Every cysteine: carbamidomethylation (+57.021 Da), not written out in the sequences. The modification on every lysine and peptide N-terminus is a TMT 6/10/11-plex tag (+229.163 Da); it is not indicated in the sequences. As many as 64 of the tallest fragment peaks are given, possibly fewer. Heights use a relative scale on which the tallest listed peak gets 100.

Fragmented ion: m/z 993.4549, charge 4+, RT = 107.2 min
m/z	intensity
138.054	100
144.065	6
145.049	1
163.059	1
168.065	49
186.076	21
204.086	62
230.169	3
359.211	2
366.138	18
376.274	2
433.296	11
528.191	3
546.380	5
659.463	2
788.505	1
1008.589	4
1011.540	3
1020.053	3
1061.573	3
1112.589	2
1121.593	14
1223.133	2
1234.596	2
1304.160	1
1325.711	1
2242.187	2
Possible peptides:
  EAGNITTDGYEILGK with an N-glycan of about 1931 Da, composition not settled, taking the precursor as the M+1 isotope peak, 90%
Observed mass: 3969.790 Da
Peak identities: 138.05 (HexNAc fragment oxonium) | 144.07 (HexNAc fragment oxonium) | 168.07 (HexNAc-2H2O oxonium) | 186.08 (HexNAc-H2O oxonium) | 204.09 (HexNAc oxonium) | 230.17 (tag ion) | 359.21 (b1) | 366.14 (HexHexNAc oxonium) | 376.27 (y1) | 433.30 (y2) | 528.19 (Hex2HexNAc oxonium) | 546.38 (y3) | 659.46 (y4) | 788.51 (y5) | 1008.59 (y7) | 1020.05 (Y0++) | 1121.59 (Y1++) | 1223.13 (Y2++) | 1304.16 (Y3++) | 1325.71 (y10) | 2242.19 (Y1)

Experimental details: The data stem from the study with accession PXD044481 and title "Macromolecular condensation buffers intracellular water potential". Sample origin: Mus musculus. Recorded for this sample: material: primary lung fibroblasts; tmt channels: control, hypoosmotic, hyperosmotic, low temperature, high temperature (duplicates) mixed in one run. The protease here was trypsin. The instrument in this experiment was Q Exactive; ions were fragmented by HCD.